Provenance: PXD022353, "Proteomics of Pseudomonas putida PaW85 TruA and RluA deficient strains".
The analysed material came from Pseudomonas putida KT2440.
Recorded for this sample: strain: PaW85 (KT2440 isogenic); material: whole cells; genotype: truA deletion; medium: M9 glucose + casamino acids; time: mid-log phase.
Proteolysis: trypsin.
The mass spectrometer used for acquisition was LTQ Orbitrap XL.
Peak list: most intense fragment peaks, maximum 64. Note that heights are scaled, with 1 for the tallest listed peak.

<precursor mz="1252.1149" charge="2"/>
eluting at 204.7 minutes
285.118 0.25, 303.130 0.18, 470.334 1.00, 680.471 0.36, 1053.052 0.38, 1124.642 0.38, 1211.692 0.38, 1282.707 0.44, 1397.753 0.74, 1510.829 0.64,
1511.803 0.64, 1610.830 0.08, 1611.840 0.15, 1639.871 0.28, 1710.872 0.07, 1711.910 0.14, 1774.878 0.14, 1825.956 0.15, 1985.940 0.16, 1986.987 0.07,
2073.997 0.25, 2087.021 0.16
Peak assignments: 470.334 y(4)+ | 680.471 y(6)+ | 1124.642 y(10)+ | 1211.692 y(11)+ | 1282.707 y(12)+ | 1397.753 y(13)+ | 1510.829 y(14)+ | 1639.871 y(15)+ | 1825.956 y(17)+ | 1985.940 y(18)+ | 2087.021 y(19)+ | 303.130 b(3)+ | 285.118 b(3)-H2O+
Shortlist:
1. SNTLTC[+57.0215]DAELDASGLNC[+57.0215]PLPLLK selected as M+1 (fairly high, 90%)
Modified residues: carbamidomethylation on C6 and carbamidomethylation on C17 | Chemical formula: C105H176N28O38S2 | Calculated mass: 2501.2142 Da | Bonds covered: 12 of 22